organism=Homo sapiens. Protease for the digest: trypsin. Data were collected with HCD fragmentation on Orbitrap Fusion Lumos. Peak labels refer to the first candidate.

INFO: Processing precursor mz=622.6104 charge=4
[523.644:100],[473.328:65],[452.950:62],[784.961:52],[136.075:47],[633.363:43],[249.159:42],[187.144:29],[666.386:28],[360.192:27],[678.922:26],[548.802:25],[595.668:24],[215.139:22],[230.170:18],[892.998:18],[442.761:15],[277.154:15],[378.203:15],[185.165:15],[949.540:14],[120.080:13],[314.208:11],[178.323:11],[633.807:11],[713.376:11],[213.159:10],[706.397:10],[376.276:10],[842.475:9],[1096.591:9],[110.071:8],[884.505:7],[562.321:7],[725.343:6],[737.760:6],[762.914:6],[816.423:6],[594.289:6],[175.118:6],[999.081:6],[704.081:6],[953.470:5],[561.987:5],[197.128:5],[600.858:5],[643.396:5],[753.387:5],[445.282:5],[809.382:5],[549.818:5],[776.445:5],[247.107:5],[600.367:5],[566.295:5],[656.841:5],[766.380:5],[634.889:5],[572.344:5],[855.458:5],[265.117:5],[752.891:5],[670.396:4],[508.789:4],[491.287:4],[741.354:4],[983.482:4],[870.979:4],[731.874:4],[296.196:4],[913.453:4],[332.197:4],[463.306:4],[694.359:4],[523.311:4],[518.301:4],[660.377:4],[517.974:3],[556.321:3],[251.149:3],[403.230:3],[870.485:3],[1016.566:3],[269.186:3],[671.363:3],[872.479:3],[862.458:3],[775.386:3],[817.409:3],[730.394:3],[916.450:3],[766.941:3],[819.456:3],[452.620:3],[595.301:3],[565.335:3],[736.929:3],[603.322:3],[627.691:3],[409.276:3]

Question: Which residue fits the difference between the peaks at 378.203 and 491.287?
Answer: Observed difference: 113.084. Matching residue: leucine or isoleucine (L/I). Residue mass: 113.084.

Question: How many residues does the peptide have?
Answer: 18 amino acid residues.

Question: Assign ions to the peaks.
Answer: 376.276 [y1+ +K(tmt)], 473.328 [y2+ +P], 678.922 [y8++], 452.950 [y8+++], 784.961 [y10++ +PD], 523.644 [y10+++], 842.475 [y11++ +D], 561.987 [y11+++], 892.998 [y12++ +T], 595.668 [y12+++], 949.540 [y13++ +L], 633.363 [y13+++], 999.081 [y14++ +V], 666.386 [y14+++], 704.081 [y15+++ +L], 737.760 [y16+++ +T], 277.154 [b2+ +LY], 378.203 [b3+ +T], 491.287 [b4+ +L], 1016.566 [b9+], 634.889 [y7-NH3++], 776.445 [y10-NH3++], 360.192 [b3-H2O+], 572.344 [b5-H2O+], 249.159 [a2+], 185.165 [internal-LV-CO], 187.144 [internal-TL-CO], 197.128 [internal-TL-H2O], 213.159 [internal-LV], 215.139 [internal-TL], 247.107 [internal-YT-H2O], 265.117 [internal-YT], 296.196 [internal-TLV-H2O], 314.208 [internal-TLV], 136.075 [imm(Y)], 230.170 [whole tag], 562.321 [y11+++ isotope]

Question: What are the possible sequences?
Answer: LYTLVLTDPDAPSRK(tmt)DPK(tmt)
Match confidence: confident

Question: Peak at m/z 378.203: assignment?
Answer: m/z 378.203 is b3+: the first 3 residues (LYT), charge 1+.

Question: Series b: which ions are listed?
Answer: b2, b3, b4 and b9.

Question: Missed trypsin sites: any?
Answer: Uncut after R14 and K15; total 2.

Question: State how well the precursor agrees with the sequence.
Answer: That is an error of -1.0 ppm, since the calculated m/z is 622.6110.